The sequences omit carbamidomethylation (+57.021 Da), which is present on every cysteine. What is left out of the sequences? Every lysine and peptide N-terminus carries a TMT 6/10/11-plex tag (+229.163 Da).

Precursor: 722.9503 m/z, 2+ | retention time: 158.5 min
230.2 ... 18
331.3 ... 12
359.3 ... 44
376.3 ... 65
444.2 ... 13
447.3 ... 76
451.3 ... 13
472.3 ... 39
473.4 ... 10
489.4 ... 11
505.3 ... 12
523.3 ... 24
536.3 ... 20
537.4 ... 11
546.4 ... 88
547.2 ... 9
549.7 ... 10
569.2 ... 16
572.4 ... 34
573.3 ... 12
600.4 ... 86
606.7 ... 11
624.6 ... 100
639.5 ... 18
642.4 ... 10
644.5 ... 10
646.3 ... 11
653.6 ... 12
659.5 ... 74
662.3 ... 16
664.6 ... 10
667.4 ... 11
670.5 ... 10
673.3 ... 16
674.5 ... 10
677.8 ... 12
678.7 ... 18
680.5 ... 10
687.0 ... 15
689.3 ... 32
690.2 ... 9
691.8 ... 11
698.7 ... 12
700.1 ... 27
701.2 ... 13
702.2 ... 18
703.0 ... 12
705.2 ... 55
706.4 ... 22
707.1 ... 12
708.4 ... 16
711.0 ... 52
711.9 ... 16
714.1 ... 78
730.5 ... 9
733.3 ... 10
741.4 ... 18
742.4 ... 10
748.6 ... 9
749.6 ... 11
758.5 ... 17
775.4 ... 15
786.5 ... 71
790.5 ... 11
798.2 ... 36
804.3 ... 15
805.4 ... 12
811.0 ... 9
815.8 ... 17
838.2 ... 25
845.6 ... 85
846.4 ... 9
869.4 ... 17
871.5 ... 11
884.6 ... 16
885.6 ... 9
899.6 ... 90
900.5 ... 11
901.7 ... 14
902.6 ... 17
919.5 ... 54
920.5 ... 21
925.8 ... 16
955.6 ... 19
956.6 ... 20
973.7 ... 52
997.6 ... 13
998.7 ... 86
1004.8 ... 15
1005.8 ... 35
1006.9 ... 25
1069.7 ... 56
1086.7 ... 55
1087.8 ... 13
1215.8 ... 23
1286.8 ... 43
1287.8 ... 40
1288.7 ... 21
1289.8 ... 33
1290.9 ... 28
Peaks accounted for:
mz,ion
376.3,y1 +K
447.3,y2 +A
546.4,y3 +V
659.5,y4 +L
845.6,y5 +W
973.7,y6 +Q
1086.7,y7 +L
359.3,b1 +E
472.3,b2 +L
600.4,b3 +Q
786.5,b4 +W
899.6,b5 +L
998.7,b6 +V
1069.7,b7 +A
956.6,y6-17
331.3,a1
572.4,a3
714.1,precursor-18(2+)
473.4,b2 13C
900.5,b5 13C
1087.8,y7 13C
Proposed peptides:
1) ELQWLVAK 99%
PTMs: only the fixed ones
Molecular formula: C63[13C]8H115N13[15N]2O16
Calculated monoisotopic mass: 1443.8855 Da
Matched intensity: 44%
Protein: Protein unc-13 homolog D (UNC13D, Q70J99)
Protein positions: 528-535
Taxon: Homo sapiens
Observed mass: 1443.886 Da

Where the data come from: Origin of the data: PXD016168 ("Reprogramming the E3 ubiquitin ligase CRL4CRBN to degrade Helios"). The sample material stems from Homo sapiens. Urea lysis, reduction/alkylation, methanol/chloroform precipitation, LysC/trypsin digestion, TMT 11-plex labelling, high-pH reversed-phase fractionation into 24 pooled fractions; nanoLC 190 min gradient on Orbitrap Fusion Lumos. Proteolysis: trypsin. The instrument in this experiment was Orbitrap Fusion Lumos; ions were fragmented by CID. Fragment masses are of low resolution, good to about 0.5 m/z.